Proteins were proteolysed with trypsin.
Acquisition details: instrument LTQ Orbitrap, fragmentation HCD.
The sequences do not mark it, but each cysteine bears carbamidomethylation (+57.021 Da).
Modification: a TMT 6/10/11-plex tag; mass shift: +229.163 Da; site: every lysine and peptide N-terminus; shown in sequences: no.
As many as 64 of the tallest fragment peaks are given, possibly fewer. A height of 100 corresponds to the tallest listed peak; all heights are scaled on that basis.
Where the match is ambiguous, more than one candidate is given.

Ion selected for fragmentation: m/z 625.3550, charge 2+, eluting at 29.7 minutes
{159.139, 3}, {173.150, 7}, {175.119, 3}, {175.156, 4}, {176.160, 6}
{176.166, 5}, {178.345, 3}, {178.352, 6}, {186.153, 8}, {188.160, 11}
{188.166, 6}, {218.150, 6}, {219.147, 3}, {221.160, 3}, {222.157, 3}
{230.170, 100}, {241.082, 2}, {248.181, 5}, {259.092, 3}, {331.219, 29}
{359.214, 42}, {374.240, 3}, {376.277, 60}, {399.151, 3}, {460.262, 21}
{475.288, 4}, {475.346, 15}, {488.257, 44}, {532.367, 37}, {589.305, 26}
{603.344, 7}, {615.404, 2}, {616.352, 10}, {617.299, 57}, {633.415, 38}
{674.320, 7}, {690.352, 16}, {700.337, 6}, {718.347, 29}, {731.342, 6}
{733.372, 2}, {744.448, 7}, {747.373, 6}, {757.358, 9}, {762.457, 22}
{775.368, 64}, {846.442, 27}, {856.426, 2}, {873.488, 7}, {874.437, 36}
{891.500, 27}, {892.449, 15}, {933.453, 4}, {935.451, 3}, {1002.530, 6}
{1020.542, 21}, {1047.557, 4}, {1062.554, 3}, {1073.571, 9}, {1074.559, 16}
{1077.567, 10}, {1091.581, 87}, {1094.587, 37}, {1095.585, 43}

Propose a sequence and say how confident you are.
1. EEETGVK - 99%

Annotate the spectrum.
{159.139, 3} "n/a", {173.150, 7} "n/a", {175.119, 3} "n/a", {175.156, 4} "n/a", {176.160, 6} "n/a"
{176.166, 5} "n/a", {178.345, 3} "n/a", {178.352, 6} "n/a", {186.153, 8} "n/a", {188.160, 11} "n/a"
{188.166, 6} "n/a", {218.150, 6} "n/a", {219.147, 3} "n/a", {221.160, 3} "n/a", {222.157, 3} "n/a"
{230.170, 100} "intact tag", {241.082, 2} "internal EE-H2O", {248.181, 5} "n/a", {259.092, 3} "internal EE", {331.219, 29} "a1"
{359.214, 42} "b1", {374.240, 3} "n/a", {376.277, 60} "y1", {399.151, 3} "n/a", {460.262, 21} "a2"
{475.288, 4} "n/a", {475.346, 15} "y2", {488.257, 44} "b2", {532.367, 37} "y3", {589.305, 26} "a3"
{603.344, 7} "n/a", {615.404, 2} "y4-H2O", {616.352, 10} "precursor-H2O++", {617.299, 57} "b3", {633.415, 38} "y4"
{674.320, 7} "n/a", {690.352, 16} "a4", {700.337, 6} "b4-H2O", {718.347, 29} "b4", {731.342, 6} "n/a"
{733.372, 2} "n/a", {744.448, 7} "y5-H2O", {747.373, 6} "a5", {757.358, 9} "b5-H2O", {762.457, 22} "y5"
{775.368, 64} "b5", {846.442, 27} "a6", {856.426, 2} "b6-H2O", {873.488, 7} "y6-H2O", {874.437, 36} "b6"
{891.500, 27} "y6", {892.449, 15} "n/a", {933.453, 4} "n/a", {935.451, 3} "n/a", {1002.530, 6} "n/a"
{1020.542, 21} "n/a", {1047.557, 4} "n/a", {1062.554, 3} "n/a", {1073.571, 9} "n/a", {1074.559, 16} "n/a"
{1077.567, 10} "n/a", {1091.581, 87} "n/a", {1094.587, 37} "n/a", {1095.585, 43} "n/a"

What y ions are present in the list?
y1, y2, y3, y4, y5 and y6.

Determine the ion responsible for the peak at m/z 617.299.
Assignment for m/z 617.299: b3, i.e. the first 3 residues (EEE), charge 1+.